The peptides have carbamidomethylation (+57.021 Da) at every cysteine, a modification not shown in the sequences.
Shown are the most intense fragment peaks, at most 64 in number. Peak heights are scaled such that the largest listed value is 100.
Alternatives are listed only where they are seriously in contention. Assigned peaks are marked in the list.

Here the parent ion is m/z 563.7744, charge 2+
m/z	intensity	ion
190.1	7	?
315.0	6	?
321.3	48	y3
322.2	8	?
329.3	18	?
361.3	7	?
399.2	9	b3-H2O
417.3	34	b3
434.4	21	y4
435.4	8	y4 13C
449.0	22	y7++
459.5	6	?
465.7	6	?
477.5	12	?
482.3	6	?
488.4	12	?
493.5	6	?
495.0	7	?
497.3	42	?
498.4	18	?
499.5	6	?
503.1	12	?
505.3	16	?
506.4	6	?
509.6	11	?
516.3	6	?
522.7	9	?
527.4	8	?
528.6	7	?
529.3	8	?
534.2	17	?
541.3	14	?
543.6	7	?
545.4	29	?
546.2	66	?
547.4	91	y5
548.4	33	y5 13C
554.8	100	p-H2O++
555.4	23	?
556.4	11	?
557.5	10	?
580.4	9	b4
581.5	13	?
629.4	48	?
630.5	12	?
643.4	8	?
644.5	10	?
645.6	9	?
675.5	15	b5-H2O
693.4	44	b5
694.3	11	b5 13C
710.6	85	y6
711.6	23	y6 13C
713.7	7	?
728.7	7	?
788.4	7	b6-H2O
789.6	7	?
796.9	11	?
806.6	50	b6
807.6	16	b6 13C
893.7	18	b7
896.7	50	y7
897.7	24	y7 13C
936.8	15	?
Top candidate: DDWYILSSK
P(correct): 99%
Close rivals: none in contention
Elemental formula: C52H75N11O17 | Precursor error: +0.0 ppm | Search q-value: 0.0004 | Precursor neutral mass: 1125.534 Da | Residues whose order the peaks leave open: S8-K9

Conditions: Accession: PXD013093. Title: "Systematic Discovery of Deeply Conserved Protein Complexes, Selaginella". Sampled organism(s): Selaginella moellendorffii. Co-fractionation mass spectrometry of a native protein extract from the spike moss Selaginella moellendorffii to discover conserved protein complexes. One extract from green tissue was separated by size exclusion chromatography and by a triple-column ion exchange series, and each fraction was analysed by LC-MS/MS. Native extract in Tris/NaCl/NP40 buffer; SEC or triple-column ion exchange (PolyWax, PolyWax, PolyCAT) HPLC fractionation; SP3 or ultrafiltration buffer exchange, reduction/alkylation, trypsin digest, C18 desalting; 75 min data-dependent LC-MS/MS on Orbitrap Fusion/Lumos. Sample details: run type: fraction series; material: green tissue; extract: native protein extract, size exclusion chromatography; fraction: SEC fraction 33. The proteins underwent trypsin digestion. The experiment used Orbitrap Fusion Lumos as its mass spectrometer. Fragments were measured at unit resolution, so match them within 0.5 m/z.